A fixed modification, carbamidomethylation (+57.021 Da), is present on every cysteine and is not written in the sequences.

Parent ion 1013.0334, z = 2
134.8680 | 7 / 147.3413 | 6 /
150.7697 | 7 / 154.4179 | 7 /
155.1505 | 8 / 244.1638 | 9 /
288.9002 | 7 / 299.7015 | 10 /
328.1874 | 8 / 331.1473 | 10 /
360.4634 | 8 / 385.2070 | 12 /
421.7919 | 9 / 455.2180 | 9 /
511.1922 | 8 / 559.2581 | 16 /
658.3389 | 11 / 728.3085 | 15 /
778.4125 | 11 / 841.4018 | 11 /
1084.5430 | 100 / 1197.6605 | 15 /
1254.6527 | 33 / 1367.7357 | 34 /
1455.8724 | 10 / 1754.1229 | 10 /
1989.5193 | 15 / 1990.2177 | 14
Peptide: VLDCAVLGIPDEISGELPK
Estimated confidence: strong, 90%
Close rivals: nothing close
PTMs: only the fixed ones | Precursor mass error: +1.1 ppm | Matched intensity: 47% | Bond coverage: 6 of 18 | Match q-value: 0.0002 | Source protein: 4-coumarate--CoA ligase 1-like (LOC113495823, A0A7E5VQL8) | Residues: 493-511 | Residues whose order the peaks leave open: V1-D3, C4-A5, G8-I9, P10-L17, P18-K19
Marked peaks:
| m/z | ion |
|---|---|
| 244.1638 | y2 |
| 328.1874 | b3 |
| 559.2581 | b5 |
| 1084.5430 | y10 |
| 1254.6527 | y12 |
| 1367.7357 | y13 |

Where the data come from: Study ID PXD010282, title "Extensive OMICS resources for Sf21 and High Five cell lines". Species listed for the study: Spodoptera frugiperda and Trichoplusia ni. Experimental condition: strain: High Five; material: cells; extract: tryptic peptides, high pH reversed-phase prefractionated; method: MaxQuant Andromeda peak list, HCD FTMS. Proteins were digested with trypsin. The peak lists were processed by MaxQuant, which moves fragments of known charge to their 1+ m/z.